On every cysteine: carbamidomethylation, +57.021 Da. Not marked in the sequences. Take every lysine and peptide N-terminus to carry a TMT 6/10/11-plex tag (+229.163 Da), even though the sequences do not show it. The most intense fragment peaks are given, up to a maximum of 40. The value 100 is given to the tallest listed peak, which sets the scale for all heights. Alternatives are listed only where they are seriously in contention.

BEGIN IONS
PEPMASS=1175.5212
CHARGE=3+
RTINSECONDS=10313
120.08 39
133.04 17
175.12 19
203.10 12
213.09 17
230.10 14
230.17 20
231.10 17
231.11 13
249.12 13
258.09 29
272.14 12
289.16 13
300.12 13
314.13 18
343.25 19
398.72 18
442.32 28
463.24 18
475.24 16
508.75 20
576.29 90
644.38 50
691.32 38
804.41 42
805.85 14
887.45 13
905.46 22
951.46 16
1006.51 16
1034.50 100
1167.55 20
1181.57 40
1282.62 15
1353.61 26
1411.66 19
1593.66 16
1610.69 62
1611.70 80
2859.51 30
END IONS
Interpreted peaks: 175.12 [y1 +R], 289.16 [y2 +N], 475.24 [y3 +W], 576.29 [y4 +T], 691.32 [y5 +D], 951.46 [y7 +FL], 1167.55 [y9 +SE], 1353.61 [y11 +GE], 1610.69 [y13 +PC], 805.85 [y13(2+)], 343.25 [b1 +L], 442.32 [b2 +V], 644.38 [b4 +SD], 804.41 [b5 +C], 905.46 [b6 +T], 1034.50 [b7 +E], 1181.57 [b8 +F], 1282.62 [b9 +T], 1411.66 [b10 +E], 272.14 [y2-NH3], 1593.66 [y13-NH3], 887.45 [b6-H2O], 1006.51 [a7], 203.10 [internal TE-CO], 213.09 [internal TE-H2O], 230.10 [internal PC-CO], 231.10 [internal TE], 231.11 [internal FT-H2O], 249.12 [internal FT], 258.09 [internal PC], 120.08 [immonium F], 133.04 [immonium C(cam)], 230.17 [cleaved tag], 1611.70 [y13 M+1]
Candidate: LVSDCTEFTETECLPCGESEFLDTWNR 0.99
Modified residues: only the fixed ones | Molecular formula: C147[13C]4H227N36[15N]O54S3 | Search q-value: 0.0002 | Protein's organism: Homo sapiens | Measured neutral mass: 3523.542 Da

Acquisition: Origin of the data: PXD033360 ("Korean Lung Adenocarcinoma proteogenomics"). The sample material stems from Homo sapiens. Sample details: material: lung tissue; clinical group: never-smoker lung adenocarcinoma without EGFR or ALK alteration; extract: tryptic peptides, high-pH reversed-phase fraction, global proteome; fraction: 16. Digestion: trypsin. Spectra were acquired by HCD fragmentation; the instrument was Q Exactive.